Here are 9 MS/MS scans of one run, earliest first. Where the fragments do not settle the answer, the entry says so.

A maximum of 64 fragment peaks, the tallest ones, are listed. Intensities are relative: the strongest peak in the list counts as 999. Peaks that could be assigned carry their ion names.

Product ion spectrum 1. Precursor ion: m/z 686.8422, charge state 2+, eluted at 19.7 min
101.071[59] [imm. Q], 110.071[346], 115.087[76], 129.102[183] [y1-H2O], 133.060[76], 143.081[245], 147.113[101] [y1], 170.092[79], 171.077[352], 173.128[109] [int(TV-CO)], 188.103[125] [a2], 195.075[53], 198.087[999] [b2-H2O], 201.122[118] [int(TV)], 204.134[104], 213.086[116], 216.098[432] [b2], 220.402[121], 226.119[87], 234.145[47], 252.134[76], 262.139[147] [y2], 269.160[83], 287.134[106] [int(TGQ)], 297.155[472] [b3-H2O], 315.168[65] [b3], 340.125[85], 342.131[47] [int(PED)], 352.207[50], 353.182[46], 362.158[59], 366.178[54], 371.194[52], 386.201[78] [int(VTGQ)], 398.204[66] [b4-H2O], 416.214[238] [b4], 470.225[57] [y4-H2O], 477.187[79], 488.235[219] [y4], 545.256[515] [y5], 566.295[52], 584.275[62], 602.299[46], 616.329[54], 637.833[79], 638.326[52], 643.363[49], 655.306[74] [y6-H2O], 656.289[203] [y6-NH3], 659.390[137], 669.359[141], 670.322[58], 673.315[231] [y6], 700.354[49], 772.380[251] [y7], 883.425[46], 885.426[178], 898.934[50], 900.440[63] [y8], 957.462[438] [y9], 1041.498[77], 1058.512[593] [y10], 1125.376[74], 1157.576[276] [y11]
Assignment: [Carbamidomethyl]-GTVTGQVQGPEDK (likely)

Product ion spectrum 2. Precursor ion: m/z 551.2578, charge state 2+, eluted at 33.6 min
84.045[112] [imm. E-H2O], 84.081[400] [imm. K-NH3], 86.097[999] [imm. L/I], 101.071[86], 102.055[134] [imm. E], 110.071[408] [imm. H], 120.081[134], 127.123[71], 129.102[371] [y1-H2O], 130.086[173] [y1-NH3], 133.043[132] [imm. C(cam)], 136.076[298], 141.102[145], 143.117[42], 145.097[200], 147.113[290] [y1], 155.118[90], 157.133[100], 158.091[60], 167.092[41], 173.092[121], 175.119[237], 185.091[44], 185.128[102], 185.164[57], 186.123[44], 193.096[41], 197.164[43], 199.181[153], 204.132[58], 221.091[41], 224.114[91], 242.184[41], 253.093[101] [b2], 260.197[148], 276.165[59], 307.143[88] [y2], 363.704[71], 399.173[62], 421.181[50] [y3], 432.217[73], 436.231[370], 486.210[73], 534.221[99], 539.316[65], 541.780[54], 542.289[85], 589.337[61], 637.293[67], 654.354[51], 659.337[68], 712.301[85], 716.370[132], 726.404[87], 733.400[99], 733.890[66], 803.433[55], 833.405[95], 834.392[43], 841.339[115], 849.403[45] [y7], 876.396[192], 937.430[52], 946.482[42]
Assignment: HDSVELNC[Carbamidomethyl]K (toss-up)

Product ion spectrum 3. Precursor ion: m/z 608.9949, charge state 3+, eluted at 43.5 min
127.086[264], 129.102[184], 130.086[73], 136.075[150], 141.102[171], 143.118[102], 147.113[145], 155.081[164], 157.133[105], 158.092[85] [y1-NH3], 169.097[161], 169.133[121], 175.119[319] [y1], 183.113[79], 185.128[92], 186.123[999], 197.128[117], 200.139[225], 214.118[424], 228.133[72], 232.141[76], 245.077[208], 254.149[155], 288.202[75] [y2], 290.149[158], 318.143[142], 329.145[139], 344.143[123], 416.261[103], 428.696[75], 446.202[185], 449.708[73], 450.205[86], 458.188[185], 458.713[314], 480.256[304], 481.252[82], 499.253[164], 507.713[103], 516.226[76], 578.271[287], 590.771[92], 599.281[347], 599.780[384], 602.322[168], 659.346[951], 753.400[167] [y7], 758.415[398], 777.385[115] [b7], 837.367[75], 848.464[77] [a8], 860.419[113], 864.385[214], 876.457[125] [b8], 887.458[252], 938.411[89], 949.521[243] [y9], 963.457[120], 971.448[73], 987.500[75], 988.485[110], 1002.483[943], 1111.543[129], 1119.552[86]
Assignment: RDFAVSTVPVSGPSHLR (likely)

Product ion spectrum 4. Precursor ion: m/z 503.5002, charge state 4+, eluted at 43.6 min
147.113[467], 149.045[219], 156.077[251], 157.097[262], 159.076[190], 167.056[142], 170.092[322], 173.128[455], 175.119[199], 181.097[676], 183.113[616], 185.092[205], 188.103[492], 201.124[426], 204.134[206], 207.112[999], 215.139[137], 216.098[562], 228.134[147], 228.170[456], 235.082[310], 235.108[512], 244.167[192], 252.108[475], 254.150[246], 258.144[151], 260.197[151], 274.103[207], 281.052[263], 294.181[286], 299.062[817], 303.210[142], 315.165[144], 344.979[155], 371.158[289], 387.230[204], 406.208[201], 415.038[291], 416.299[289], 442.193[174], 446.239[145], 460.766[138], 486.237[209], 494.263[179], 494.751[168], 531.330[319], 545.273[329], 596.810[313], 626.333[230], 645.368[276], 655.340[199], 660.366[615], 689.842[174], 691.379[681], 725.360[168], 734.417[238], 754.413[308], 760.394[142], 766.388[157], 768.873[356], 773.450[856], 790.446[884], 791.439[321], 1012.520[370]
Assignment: not identified

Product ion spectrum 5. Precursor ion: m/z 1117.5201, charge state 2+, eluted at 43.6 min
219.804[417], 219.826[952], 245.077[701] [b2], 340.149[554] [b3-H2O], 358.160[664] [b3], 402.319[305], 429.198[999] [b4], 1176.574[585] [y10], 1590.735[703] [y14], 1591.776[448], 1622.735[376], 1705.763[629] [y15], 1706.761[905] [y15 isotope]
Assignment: EDIAVN[Deamidated]GEVEGKEEVEQETK as its M+1 isotope (very likely)
Matched intensity: 70%; Protein: Neurofilament medium polypeptide (NEFM, P07197)

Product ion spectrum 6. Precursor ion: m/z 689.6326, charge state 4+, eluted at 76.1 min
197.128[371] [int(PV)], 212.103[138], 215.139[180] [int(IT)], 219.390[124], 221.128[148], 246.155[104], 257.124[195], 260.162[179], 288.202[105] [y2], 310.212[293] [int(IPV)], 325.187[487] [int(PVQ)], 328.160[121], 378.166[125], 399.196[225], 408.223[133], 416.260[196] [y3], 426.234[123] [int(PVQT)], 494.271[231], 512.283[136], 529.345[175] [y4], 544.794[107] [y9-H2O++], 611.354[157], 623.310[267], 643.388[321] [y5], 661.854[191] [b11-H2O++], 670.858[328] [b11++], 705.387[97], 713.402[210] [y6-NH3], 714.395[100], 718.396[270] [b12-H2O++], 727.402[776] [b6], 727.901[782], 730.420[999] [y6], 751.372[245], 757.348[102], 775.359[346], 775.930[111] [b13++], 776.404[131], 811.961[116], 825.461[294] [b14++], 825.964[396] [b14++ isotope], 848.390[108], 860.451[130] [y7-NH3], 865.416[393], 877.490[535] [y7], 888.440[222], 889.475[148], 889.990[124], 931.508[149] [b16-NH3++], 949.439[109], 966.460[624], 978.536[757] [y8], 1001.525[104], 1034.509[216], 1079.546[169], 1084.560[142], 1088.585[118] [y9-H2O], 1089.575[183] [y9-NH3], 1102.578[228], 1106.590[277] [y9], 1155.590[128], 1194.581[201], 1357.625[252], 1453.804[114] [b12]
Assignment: [Carbamidomethyl]-KLLEGEENRITIPVQTFSNLQIR (long shot); alternatively KLLEGEE[Carbamidomethyl]NRITIPVQTFSNLQIR (long shot); alternatively K[Carbamidomethyl]LLEGEENRITIPVQTFSNLQIR (long shot)

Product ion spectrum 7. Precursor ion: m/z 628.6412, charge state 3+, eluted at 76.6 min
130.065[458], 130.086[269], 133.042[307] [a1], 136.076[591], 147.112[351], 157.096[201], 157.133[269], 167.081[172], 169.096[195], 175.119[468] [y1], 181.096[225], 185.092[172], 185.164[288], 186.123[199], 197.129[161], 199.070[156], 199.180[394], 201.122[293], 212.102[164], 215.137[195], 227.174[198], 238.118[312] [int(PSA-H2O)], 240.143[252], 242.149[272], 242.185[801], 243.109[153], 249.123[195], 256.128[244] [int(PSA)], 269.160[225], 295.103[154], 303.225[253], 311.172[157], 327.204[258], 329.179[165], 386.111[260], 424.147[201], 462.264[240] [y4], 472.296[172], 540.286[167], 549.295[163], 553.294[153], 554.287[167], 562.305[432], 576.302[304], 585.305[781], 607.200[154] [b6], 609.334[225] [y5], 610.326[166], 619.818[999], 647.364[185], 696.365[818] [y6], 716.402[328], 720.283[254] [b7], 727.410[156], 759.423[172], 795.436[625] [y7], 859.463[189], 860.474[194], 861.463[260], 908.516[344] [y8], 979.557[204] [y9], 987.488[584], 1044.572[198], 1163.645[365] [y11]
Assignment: C[Carbamidomethyl]AAGSC[Carbamidomethyl]IPSAIVSFTVSR as its M+1 isotope (near certain)
Matched intensity: 24%; Protein: Membrane protein MLC1 (MLC1, Q15049)

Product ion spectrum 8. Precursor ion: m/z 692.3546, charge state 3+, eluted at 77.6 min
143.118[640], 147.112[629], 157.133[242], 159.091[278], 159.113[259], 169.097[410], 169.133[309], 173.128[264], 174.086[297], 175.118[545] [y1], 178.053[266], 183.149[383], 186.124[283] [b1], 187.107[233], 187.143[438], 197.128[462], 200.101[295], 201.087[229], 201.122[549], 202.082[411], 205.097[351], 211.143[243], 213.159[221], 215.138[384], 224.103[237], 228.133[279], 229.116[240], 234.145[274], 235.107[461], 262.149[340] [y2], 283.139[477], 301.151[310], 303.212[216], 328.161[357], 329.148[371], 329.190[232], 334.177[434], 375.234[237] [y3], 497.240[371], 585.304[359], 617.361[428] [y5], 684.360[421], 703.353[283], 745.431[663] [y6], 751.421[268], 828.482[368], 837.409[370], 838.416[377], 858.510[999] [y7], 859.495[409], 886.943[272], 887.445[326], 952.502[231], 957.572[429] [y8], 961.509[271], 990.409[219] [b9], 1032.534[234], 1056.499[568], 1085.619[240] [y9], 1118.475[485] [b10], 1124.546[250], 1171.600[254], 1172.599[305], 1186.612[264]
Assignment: [Carbamidomethyl]-KAC[Carbamidomethyl]PC[Carbamidomethyl]ASSAQVLQELLSR (toss-up); alternatively K[Carbamidomethyl]AC[Carbamidomethyl]PC[Carbamidomethyl]ASSAQVLQELLSR (long shot)

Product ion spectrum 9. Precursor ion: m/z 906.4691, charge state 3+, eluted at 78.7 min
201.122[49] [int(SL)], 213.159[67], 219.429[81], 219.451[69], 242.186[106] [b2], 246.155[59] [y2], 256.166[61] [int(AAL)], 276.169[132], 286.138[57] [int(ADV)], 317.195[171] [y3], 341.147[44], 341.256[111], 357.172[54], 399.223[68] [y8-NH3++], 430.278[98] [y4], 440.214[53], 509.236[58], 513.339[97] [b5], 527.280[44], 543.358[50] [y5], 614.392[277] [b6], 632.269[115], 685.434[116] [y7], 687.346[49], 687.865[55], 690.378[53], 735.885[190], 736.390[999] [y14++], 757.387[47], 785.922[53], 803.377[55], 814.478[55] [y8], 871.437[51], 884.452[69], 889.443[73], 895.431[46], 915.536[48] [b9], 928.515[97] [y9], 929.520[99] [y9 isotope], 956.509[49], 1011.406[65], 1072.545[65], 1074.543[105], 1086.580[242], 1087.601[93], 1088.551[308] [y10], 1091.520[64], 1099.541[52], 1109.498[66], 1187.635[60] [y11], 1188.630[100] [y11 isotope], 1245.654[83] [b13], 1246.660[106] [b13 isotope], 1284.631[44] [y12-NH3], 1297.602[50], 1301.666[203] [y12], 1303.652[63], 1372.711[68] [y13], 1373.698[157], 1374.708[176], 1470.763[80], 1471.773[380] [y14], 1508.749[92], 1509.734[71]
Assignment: KLASLTPGFSGADVANVC[Carbamidomethyl]NEAALIAAR as its M+1 isotope (very likely)
Matched intensity: 56%

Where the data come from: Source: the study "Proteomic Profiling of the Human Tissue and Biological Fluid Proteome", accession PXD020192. Derived from Homo sapiens. Sample details: material: medulla oblongata; clinical group: normal. Protein cleavage by trypsin. The mass spectrometer used was Q Exactive HF, with HCD as the fragmentation method.